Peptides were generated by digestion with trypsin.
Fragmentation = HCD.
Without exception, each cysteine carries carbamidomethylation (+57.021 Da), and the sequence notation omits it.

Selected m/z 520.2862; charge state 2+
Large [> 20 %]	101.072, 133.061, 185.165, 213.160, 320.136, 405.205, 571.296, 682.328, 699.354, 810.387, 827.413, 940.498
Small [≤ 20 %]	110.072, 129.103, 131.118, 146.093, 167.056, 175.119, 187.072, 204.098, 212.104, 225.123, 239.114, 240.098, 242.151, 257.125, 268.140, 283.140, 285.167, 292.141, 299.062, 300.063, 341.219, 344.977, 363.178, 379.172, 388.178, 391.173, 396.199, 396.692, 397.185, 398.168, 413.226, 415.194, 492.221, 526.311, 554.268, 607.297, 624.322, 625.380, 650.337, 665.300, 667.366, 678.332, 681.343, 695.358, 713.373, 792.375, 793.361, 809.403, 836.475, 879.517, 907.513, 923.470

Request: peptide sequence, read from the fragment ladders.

Precursor (2+) at m/z 520.2862: neutral mass 1038.558 Da.

y series read C-terminus first; origin at water plus a proton (19.018):
y1 133.061: +114.043 = N
y2 204.098: +71.037 = A
y4 415.194: +211.096 = a mass that would fit N + P
y5 571.296: +156.102 = R
y6 699.354: +128.058 = Q
y7 827.413: +128.059 = Q
y8 940.498: +113.085 = L/I
Between the last y ion and the whole peptide (MH+): 99.07 = V

For the b series, read from the N-terminus and start from a proton (1.007):
b2 213.160: +212.153 = a mass that would fit L/I + V
b3 341.219: +128.059 = Q
b5 625.380: +284.161 = a mass that would fit Q + R
b7 836.475: +211.095 = a mass that would fit N + P
b8 907.513: +71.038 = A
The gap from the last b ion to the whole peptide (MH+, less water) is 114.04, which corresponds to N

These singly charged ions give only part of the sequence: VLQQR<gap 211.095>AN. L stands for leucine or isoleucine, which have the same mass.

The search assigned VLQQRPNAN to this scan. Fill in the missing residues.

The gap of 211.095 is PN, calculated 211.096.
Peptide mass: 1038.557 Da (calculated).

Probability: 99%
Interpreted peaks: 185.165 (a_2+) | 827.413 (y_7+) | 810.387 (y_7-NH3+) | 699.354 (y_6+) | 682.328 (y_6-NH3+) | 133.061 (y_1+) | 213.160 (b_2+) | 101.072 (immonium Q) | 940.498 (y_8+) | 571.296 (y_5+) | 415.194 (y_4+) | 879.517 (a_8+) | 625.380 (b_5+) | 242.151 (internal-LQ) | 554.268 (y_5-NH3+) | 413.226 (internal-QQR) | 923.470 (y_8-NH3+) | 212.104 (internal-PN) | 398.168 (y_4-NH3+) | 204.098 (y_2+) | 187.072 (y_2-NH3+) | 836.475 (b_7+) | 283.140 (internal-PNA) | 397.185 (y_4-H2O+) | 341.219 (b_3+) | 285.167 (internal-QR) | 257.125 (internal-QQ) | 526.311 (internal-LQQR) | 907.513 (b_8+)